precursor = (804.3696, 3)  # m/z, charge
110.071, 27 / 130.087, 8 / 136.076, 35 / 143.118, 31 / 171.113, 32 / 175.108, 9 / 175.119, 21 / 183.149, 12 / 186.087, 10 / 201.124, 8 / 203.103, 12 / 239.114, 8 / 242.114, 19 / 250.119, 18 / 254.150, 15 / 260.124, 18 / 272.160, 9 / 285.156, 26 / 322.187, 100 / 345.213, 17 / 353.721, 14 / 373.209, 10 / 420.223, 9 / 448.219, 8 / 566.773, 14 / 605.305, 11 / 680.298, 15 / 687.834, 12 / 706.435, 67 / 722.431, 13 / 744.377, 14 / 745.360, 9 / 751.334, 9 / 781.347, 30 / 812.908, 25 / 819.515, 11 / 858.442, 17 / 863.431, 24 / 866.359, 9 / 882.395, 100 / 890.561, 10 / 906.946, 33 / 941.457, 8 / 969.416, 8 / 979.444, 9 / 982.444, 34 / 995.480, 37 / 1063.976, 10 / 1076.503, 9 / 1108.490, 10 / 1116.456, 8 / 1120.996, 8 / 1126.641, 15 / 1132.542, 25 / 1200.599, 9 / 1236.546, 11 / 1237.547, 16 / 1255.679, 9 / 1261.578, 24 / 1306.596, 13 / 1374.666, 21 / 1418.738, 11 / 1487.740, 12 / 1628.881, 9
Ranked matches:
1) VANYC(+47.98)STHLLEHITTNEDFR - 0.90
Elemental formula: C102H155N29O37S; Calculated mass: 2410.0859 Da; Share of listed intensity explained: 63%; Bonds covered: 16 of 19; Source protein: Protein phosphatase 1B (Ppm1b, P36993); Residues: 67-86; Protein's organism: Mus musculus; Observed mass: 2410.087 Da
Interpreted peaks: 175.12 (y1) | 322.19 (y2) | 680.30 (y5) | 781.35 (y6) | 882.40 (y7) | 995.48 (y8) | 1132.54 (y9) | 566.77 (y9^2) | 1261.58 (y10) | 1374.67 (y11) | 687.83 (y11^2) | 1487.74 (y12) | 744.38 (y12^2) | 812.91 (y13^2) | 863.43 (y14^2) | 906.95 (y15^2) | 982.44 (y16^2) | 1063.98 (y17^2) | 1121.00 (y18^2) | 171.11 (b2) | 285.16 (b3) | 448.22 (b4) | 143.12 (a2) | 420.22 (a4) | 175.11 (int. TT-28) | 186.09 (int. AN) | 203.10 (int. TT) | 239.11 (int. TH) | 110.07 (imm(H)) | 136.08 (imm(Y))

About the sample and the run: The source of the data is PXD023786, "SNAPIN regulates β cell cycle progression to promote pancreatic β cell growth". Sample origin: Mus musculus. enzyme=trypsin. Instrument: Orbitrap Fusion Lumos; fragmentation: HCD.